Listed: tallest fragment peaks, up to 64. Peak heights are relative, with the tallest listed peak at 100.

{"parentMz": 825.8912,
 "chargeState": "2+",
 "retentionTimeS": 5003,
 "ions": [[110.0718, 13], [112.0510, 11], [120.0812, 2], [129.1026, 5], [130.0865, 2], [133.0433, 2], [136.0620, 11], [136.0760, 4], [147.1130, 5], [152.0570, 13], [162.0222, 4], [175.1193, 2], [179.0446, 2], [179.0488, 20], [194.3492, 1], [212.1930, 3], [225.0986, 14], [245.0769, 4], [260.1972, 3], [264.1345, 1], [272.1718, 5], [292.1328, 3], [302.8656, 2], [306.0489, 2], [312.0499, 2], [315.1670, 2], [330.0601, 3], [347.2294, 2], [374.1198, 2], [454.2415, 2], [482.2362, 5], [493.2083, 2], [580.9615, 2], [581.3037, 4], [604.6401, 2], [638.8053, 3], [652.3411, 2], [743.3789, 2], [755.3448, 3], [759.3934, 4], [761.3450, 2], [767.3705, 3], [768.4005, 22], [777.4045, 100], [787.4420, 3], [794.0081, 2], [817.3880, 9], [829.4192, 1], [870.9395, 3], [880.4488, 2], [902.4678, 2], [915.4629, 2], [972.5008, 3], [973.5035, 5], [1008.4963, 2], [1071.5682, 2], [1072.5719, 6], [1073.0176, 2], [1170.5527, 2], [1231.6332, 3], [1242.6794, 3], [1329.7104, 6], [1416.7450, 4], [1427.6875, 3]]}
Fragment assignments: 225.0986: b2, 110.0718: H immonium, 129.1026: y1-H2O, 482.2362: b5, 147.1130: y1, 581.3037: b6, 260.1972: y2, 972.5008: y9-H3PO4, 767.3705: b8, 1071.5682: y10-H3PO4, 652.3411: b7, 347.2294: y3, 880.4488: b9, 454.2415: a5, 130.0865: y1-NH3
Candidate: HSSGIVADLS[Phospho]EQSLK
P(correct): 95%
Formula: C66H112N19O28P | Monoisotopic mass: 1649.7662 Da | Error: +1.0 ppm | Backbone bonds with an ion: 9 of 14 | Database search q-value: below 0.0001 | From protein: Protein phosphatase 1 regulatory subunit 7 (PPP1R7, Q15435) | Position in protein: 35-49

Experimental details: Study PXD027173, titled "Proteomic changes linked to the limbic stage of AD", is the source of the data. The analysed material came from Homo sapiens. Sample details: material: brain tissue, entorhinal cortex; clinical group: Alzheimer's disease (Braak stage III-IV); extract: Fe(III)-IMAC phosphopeptide enrichment. enzyme=trypsin. The mass spectrometer used was Q Exactive HF, with HCD as the fragmentation method.